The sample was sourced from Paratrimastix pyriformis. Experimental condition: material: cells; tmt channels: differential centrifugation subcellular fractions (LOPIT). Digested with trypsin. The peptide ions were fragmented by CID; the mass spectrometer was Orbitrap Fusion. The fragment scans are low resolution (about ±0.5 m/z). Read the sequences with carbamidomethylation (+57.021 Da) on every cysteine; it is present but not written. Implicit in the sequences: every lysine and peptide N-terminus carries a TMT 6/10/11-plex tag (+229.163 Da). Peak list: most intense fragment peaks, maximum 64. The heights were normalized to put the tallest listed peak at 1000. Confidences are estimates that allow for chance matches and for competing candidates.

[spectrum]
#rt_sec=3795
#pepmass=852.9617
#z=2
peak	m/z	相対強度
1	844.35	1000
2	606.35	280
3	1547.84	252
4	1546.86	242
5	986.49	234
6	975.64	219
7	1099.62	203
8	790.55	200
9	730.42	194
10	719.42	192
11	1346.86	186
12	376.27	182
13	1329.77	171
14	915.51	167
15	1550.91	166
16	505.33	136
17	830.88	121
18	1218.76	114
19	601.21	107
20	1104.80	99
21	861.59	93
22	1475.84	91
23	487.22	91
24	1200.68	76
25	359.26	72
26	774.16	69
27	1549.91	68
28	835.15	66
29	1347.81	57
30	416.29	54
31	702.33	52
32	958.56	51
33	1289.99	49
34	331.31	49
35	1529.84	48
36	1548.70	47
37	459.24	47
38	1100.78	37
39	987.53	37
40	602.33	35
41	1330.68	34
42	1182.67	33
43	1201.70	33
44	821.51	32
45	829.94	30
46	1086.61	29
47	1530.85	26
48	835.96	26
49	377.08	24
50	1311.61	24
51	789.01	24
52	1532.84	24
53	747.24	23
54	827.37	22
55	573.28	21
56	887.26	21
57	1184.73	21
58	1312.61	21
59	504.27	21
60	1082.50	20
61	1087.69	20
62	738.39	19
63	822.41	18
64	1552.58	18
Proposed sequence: EGANENAALTEK
How sure: very high, 99%
Chemical formula: C66[13C]8H123N17[15N]2O26
Calculated monoisotopic mass: 1703.9096 Da
Mass error: -0.4 ppm
Share of listed intensity explained: 68%
Bonds covered: 11 of 11
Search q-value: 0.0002
Ions assigned: 331.31 a1 | 376.27 y1 | 377.08 y1+i | 416.29 b2 | 459.24 a3 | 487.22 b3 | 505.33 y2 | 606.35 y3 | 702.33 a5 | 719.42 y4 | 730.42 b5 | 790.55 y5 | 827.37 b6-17 | 844.35 parent-18^2 | 861.59 y6 | 915.51 b7 | 975.64 y7 | 986.49 b8 | 987.53 b8+i | 1082.50 b9-17 | 1086.61 y8-18 | 1099.62 b9 | 1100.78 b9+i | 1104.80 y8 | 1182.67 b10-18 | 1218.76 y9 | 1311.61 b11-18 | 1329.77 b11 or y11-17 | 1346.86 y11 | 1347.81 y11+i